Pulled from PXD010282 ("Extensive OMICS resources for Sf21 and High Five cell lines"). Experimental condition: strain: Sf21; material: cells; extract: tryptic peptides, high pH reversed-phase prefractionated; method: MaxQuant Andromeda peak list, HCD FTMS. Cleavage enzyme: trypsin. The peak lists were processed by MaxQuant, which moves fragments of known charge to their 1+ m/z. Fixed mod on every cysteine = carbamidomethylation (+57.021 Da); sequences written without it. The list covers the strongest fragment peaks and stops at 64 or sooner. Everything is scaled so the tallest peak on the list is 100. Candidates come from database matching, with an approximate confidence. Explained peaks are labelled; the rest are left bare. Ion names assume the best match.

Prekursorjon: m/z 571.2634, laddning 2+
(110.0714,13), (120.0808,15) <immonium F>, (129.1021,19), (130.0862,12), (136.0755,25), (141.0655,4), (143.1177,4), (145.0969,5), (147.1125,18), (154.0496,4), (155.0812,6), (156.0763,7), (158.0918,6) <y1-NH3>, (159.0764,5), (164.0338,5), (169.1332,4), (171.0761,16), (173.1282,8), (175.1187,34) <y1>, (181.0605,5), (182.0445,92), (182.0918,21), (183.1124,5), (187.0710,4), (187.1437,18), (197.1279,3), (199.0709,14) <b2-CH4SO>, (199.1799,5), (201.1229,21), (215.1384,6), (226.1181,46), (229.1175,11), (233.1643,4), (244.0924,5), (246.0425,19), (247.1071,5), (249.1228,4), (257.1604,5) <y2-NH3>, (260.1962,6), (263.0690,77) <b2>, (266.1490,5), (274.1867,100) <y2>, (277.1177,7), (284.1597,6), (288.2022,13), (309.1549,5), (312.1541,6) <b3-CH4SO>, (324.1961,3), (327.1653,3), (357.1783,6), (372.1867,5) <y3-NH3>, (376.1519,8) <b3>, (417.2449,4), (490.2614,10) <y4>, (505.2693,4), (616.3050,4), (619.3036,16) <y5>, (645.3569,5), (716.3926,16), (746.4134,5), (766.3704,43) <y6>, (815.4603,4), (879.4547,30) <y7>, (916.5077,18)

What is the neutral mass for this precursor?
Neutral mass: 1140.512 Da; formula: (m/z − 1.00728) × 2.

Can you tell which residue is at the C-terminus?
R (arginine).

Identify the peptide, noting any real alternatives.
DM[Oxidation]IFETDVR
Est. probability: 99%

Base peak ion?
At m/z 274.1867 the ion is y2, which denotes the last 2 residues (VR), charge 1+.

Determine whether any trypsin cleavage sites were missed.
Zero.